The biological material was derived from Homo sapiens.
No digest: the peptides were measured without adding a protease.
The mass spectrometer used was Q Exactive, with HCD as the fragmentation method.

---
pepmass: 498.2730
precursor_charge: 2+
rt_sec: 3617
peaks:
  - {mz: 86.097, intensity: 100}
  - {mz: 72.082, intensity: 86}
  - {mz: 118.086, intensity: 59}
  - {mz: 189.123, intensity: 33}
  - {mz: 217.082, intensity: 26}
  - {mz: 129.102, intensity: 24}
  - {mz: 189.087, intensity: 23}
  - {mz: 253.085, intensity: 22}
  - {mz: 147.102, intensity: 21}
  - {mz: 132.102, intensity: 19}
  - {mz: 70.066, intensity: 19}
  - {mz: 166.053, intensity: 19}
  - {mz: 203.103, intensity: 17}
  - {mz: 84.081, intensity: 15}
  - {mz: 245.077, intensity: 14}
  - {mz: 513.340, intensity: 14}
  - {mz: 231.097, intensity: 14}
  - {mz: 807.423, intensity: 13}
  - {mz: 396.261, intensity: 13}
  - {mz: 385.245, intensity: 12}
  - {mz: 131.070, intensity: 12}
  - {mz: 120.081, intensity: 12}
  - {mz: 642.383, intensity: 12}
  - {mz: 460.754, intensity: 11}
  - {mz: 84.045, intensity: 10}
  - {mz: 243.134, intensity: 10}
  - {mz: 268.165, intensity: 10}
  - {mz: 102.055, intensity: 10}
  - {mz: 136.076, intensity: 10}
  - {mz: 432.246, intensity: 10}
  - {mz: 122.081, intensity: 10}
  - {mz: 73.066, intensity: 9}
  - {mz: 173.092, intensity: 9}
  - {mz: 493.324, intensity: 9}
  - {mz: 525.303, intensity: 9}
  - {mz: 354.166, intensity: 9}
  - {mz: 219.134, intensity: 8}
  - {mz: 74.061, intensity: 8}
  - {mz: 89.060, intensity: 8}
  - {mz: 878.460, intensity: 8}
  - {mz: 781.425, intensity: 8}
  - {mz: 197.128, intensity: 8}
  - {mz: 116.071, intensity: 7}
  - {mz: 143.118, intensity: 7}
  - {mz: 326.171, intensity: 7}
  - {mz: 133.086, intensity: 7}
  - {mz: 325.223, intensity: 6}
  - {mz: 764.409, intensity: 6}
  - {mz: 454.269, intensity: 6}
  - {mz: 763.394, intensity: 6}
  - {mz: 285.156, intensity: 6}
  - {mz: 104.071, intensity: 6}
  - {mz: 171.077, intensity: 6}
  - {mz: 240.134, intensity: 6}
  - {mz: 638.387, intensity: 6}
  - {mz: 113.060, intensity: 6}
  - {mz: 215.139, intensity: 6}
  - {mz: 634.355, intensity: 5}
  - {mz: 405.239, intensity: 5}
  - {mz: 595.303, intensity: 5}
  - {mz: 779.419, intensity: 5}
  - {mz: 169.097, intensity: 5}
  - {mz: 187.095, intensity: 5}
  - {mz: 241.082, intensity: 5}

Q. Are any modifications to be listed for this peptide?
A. Yes, as follows: cyclisation to pyroglutamate on the N-terminus.

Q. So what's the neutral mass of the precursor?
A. Taking the proton mass 1.00728 off the m/z and then multiplying by 2 gives 994.531 Da.

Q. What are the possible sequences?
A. (pyro)-QEIEKPVAV
Assignment confidence: 99%
Other possibilities: nothing close

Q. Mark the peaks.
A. 70.066: P immonium, 72.082: V immonium, 84.045: a1, 84.081: K-17 immonium, 86.097: L/I immonium, 102.055: E immonium, 118.086: y1, 189.123: y2, 197.128: int PV, 215.139: int EI-28, 241.082: b2, 243.134: int EI, 268.165: int PVA, 325.223: int KPV, 326.171: a3, 354.166: b3, 385.245: y4, 396.261: int KPVA, 454.269: int EKPV, 513.340: y5, 642.383: y6, 807.423: b7, 878.460: b8